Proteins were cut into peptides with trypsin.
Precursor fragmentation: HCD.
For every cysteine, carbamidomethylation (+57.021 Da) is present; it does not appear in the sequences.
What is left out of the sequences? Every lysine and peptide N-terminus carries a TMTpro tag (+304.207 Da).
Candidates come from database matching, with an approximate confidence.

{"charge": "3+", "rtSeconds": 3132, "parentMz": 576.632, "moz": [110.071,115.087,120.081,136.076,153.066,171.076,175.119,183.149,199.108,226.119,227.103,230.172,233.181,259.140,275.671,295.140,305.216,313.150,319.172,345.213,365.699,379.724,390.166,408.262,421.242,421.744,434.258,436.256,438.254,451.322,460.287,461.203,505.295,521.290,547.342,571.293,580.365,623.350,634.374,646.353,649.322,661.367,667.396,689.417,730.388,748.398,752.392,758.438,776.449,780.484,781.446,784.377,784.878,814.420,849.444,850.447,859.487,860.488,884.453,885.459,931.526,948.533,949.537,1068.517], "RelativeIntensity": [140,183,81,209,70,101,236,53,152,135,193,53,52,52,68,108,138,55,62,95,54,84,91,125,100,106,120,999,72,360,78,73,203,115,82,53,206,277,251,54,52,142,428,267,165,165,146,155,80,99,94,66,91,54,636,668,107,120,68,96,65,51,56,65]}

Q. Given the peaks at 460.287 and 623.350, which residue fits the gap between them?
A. Spacing 163.063 -> tyrosine (Y), residue mass 163.063.

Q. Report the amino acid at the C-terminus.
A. R, arginine.

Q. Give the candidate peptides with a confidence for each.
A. MPQSMPEYALTR [firm]

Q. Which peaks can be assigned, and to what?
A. 136.076 Imm-Y, 175.119 y1, 259.140 y2-NH3, 295.140 internal PQS-H2O, 305.216 cleaved tag, 313.150 internal PQS, 390.166 internal PEY, 408.262 a1, 436.256 b1, 460.287 y4, 461.203 internal PEYA, 623.350 y5, 661.367 b3, 730.388 b4-H2O, 748.398 b4, 752.392 y6, 849.444 y7, 850.447 y7 isotope
Apparently also in the isolation window: EAALSTALSEK, charge 3, m/z 576.67; its peaks: 451.322 y1, 505.295 b2, 580.365 y2, 667.396 y3, 689.417 b4, 776.449 b5, 948.533 b7